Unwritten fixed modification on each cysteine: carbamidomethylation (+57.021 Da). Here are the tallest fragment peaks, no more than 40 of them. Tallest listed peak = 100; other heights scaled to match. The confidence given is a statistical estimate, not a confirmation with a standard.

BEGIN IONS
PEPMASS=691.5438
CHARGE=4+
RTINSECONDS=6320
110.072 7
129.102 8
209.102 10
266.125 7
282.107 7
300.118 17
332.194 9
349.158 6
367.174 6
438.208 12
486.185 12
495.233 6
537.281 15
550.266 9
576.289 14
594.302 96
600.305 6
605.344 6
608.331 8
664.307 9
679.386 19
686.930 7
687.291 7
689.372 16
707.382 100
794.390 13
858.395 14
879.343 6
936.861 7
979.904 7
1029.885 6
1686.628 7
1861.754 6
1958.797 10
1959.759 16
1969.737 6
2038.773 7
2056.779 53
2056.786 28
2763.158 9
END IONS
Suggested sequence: AHGTAVGLPSDADM(ox)GNS(ph)EVGHNAM(ox)GAGK [95%]
Molecular formula: C107H172N35O45PS2
Theoretical neutral mass: 2762.1426 Da
Error: +1.3 ppm
Cleavages seen: 15 of 27
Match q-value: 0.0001
Fragment annotation: {"y4": 332.19, "y6": 550.27, "y7": 664.31, "y9": 858.40, "y16": 1686.63, "y17++": 879.34, "y18++": 936.86, "y19": 1959.76, "y20": 2056.78, "b2": 209.10, "b3": 266.13, "b4": 367.17, "b5": 438.21, "b6": 537.28, "b7": 594.30, "b8": 707.38, "y1-H2O": 129.10, "y9-CH4SO": 794.39, "y19-H3PO4": 1861.75, "y20-H3PO4": 1958.80, "y20-H2O": 2038.77, "y20-H3PO4++": 979.90, "b4-H2O": 349.16, "b7-H2O": 576.29, "b8-H2O": 689.37, "a8": 679.39, "parent-NH3++++": 687.29, "parent": 2763.16, "int(PSD)": 300.12, "int(PSDAD)": 486.19, "Imm-H": 110.07}

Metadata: Sample conditions: organism: Physcomitrella patens. The peptides result from digestion with trypsin. Acquisition instrument: TripleTOF 5600.